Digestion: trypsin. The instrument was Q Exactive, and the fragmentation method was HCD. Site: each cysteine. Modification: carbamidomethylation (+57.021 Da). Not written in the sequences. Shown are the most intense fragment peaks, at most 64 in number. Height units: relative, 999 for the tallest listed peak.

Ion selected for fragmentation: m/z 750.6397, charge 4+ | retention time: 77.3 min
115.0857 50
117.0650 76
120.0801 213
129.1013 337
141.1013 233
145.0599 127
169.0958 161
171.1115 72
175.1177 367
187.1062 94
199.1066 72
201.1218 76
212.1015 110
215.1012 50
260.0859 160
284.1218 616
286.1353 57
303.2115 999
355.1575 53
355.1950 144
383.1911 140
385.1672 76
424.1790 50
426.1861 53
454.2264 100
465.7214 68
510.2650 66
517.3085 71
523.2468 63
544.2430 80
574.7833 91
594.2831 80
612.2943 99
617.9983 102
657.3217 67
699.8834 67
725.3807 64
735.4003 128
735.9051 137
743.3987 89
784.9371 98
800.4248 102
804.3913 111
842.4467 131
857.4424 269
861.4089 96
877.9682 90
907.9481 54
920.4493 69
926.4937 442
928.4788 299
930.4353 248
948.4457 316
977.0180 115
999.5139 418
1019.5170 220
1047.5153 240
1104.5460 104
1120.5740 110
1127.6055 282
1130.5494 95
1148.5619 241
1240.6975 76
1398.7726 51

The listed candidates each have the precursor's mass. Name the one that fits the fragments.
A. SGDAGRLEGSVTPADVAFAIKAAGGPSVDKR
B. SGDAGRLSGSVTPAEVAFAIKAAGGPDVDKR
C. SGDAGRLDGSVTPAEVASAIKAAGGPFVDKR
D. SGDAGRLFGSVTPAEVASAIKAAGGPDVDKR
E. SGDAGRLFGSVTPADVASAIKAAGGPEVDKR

The answer is E. How many b and y ions match? 10 for A, 7 for B, 8 for C, 18 for D and 29 for E.

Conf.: secure
Fragment ions:
y2 303.2115
int PAD 284.1218
y19^2 926.4937
y10 999.5139
y1 175.1177
b10 948.4457
y9 928.4788
y11 1127.6055
y8 857.4424
b10-18 930.4353
b12 1148.5619
b11 1047.5153
int PA-28 141.1013
a11 1019.5170
imm. F 120.0801
int PA 169.0958
b3 260.0859
int PADV 383.1911
y15^2 13C 735.9051
y17^2 842.4467
y15^2 735.4003
b2 145.0599
y20^2 977.0180
b8 804.3913
a12 1120.5740
int GGP 212.1015
y19^3 617.9983
y7 800.4248
int PADVA 454.2264
y16^2 784.9371
b9 861.4089
b12-18 1130.5494
int SV 187.1062
b12^2 574.7833
y18^2 877.9682
y6 743.3987
b6 544.2430
int TPAD 385.1672
a2 117.0650
y12 1240.6975
int VT 201.1218
int TP 199.1066
int VA 171.1115
y4 517.3085
a10 920.4493
b10-18^2 465.7214
y14^2 699.8834
b7 657.3217
int ADV 286.1353
y14 1398.7726
int DV 215.1012